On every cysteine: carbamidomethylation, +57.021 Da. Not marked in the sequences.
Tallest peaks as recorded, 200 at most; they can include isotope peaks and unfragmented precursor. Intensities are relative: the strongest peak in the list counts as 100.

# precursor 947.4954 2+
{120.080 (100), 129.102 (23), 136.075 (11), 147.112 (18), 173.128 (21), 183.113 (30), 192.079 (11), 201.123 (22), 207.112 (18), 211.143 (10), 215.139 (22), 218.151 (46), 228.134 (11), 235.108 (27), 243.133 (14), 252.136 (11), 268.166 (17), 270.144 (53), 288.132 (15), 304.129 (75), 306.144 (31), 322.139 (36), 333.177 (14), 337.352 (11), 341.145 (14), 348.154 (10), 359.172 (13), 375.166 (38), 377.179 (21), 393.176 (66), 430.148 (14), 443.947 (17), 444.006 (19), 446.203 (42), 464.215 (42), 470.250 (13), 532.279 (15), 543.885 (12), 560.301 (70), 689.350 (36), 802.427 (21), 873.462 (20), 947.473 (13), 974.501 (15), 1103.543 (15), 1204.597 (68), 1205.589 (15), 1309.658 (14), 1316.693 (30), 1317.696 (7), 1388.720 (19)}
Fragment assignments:
147.11 → y1 +K
218.15 → y2 +A
333.18 → y3 +D
560.30 → y5 +NL
689.35 → y6 +E
802.43 → y7 +I
873.46 → y8 +A
974.50 → y9 +T
1103.54 → y10 +E
1204.60 → y11 +T
1388.72 → y13 +AL
201.12 → b2 +IS
129.10 → y1-H2O
183.11 → b2-H2O
270.14 → b3-H2O
173.13 → a2
207.11 → internal SF-CO
215.14 → internal LT
228.13 → internal NL
235.11 → internal SF
243.13 → internal IE
288.13 → internal SFA-H2O
304.13 → internal SSF-H2O
306.14 → internal SFA
322.14 → internal SSF
377.18 → internal SFAA
393.18 → internal SSFA
120.08 → immonium F
Sequences that fit:
  ISSFAALTETAIENLDAK (0.99)
Mods: none; Formula: C83H136N20O30; Error: +1.6 ppm; Matched intensity: 70%; Bonds covered: 12 of 17; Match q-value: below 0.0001; Protein: Uncharacterized protein (FUT82_04485, A0A0B7GW31); Position in protein: 672-689; Neutral mass: 1892.976 Da; Residues the ladder does not order: I1-S2, S3-A5, A6-L7, N14-L15

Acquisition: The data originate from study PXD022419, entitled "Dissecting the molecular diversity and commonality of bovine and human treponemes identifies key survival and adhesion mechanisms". Sample conditions: material: cell pellet. Proteins were digested with trypsin. Run on Q Exactive.